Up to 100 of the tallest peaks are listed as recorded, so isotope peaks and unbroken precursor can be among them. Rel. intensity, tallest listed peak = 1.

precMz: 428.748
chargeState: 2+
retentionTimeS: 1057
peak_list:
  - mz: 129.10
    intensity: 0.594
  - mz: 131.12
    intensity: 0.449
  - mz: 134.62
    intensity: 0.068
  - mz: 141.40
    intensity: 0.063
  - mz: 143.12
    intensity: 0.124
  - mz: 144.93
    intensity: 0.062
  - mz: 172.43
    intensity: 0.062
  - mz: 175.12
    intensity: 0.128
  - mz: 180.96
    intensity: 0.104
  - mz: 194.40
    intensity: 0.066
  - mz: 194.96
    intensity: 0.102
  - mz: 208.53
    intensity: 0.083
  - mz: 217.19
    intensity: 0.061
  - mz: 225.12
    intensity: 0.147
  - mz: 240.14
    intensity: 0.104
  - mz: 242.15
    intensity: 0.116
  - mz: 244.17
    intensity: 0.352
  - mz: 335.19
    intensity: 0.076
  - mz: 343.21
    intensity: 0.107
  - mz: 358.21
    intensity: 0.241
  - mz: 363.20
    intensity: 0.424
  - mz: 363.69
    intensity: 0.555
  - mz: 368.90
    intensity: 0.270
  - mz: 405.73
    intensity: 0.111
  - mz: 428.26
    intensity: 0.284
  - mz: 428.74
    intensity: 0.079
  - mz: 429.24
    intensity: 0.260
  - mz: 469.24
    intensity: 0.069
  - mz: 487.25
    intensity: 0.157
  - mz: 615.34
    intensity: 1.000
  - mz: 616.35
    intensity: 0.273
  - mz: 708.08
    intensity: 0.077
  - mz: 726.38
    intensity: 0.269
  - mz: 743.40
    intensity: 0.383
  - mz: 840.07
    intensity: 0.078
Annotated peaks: 129.10 y1-H2O, 225.12 b2-NH3, 242.15 b2, 244.17 y2, 358.21 y3, 363.20 y6-H2O(2+), 363.69 y6-NH3(2+), 428.74 p(2+), 469.24 y4-H2O, 487.25 y4, 615.34 y5, 616.35 y5 isotope, 726.38 y6-NH3, 743.40 y6
Putative peptide: IQKENPK 99%
Mods: none
Molecular formula: C37H65N11O12
Theoretical neutral mass: 855.4814 Da
Matched intensity: 63%
Bonds covered: 5 of 6
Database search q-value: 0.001
Protein's organism: Homo sapiens

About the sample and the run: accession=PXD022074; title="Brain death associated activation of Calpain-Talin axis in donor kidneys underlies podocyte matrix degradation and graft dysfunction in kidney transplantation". The sample was taken from Homo sapiens. The sample: run type: fraction series; material: kidney cortex biopsy, pooled; fraction: gel slice 23. The protease used was trypsin. Tandem mass spectra were obtained on Q Exactive HF.